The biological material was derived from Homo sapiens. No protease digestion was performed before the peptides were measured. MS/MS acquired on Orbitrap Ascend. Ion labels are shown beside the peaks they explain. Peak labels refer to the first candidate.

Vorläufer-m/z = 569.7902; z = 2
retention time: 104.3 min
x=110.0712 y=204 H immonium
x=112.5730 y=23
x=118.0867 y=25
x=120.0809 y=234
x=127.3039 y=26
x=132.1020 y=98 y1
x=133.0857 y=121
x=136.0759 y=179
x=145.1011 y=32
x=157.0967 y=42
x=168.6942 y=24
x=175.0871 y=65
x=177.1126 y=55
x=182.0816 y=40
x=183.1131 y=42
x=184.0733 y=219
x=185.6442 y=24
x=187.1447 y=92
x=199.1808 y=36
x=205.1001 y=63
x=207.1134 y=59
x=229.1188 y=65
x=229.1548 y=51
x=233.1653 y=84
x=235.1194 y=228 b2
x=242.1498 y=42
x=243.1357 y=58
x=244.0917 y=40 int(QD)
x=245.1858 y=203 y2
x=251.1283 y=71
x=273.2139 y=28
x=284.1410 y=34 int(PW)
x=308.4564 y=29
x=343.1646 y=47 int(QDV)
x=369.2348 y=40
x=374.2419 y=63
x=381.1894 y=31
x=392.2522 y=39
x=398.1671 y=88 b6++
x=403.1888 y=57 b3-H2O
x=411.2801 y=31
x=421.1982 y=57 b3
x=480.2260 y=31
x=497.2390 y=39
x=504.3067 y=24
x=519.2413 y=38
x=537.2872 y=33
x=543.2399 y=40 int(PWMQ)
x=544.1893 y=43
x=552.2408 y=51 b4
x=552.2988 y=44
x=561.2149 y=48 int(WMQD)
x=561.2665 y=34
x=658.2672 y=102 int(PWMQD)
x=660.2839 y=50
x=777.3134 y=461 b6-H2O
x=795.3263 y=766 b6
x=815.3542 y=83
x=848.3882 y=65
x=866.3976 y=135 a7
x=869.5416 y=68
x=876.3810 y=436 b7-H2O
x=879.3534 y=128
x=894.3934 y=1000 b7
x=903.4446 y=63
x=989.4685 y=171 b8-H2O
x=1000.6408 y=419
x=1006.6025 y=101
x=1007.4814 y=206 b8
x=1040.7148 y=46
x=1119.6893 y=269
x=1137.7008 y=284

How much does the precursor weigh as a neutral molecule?
1137.566 Da, obtained as 2 × (m/z − 1.00728).

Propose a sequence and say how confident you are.
1) HPWMQDVLL	0.99

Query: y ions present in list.
y1 and y2.

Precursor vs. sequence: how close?
The calculated value is m/z 569.7893, and the resulting error is +1.5 ppm.

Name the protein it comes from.
Serine/threonine-protein kinase pim-1 (PIM1, P11309), residues 287 to 295.

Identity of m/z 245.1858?
Ion: y2. m/z: 245.1858. Corresponds to the last 2 residues (LL), charge 1+.